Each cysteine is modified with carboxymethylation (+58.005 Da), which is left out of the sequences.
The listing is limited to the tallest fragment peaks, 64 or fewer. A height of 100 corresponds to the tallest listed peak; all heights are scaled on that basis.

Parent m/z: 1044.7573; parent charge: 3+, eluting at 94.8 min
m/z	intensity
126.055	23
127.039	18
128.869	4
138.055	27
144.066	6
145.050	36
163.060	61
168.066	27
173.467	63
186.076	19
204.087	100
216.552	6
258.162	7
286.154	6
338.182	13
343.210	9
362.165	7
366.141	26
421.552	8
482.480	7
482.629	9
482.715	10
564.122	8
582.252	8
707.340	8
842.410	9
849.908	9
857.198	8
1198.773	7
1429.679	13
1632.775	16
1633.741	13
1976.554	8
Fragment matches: y2 +YR 338.182, y4 +ED 582.252, y6 +FI 842.410, b2 +VW 286.154, a2 258.162, ox HexNAc fragment 138.055, ox HexNAc fragment 144.066, ox HexNAc-2H2O 168.066, ox HexNAc-H2O 186.076, ox HexNAc 204.087, ox HexHexNAc 366.141, Y0 1429.679, Y1 1632.775
Proposed peptide: VWN(HexNAc2Hex8)STFIEDYR
ID confidence: 0.90
Molecular formula: C130H198N18O70
Monoisotopic mass: 3131.2487 Da
Protein: Integrin alpha-3 (ITGA3, P26006)
Residues: 933-943
Species: Homo sapiens
Precursor neutral mass: 3131.250 Da

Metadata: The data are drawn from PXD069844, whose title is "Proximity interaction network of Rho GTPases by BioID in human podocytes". Sample from Homo sapiens. The sample: material: immortalized podocytes, streptavidin pulldown; treatment: BioID bait Rac1; genotype: nucleotide-free mutant. Cleavage enzyme: trypsin. Instrument used: Orbitrap Fusion.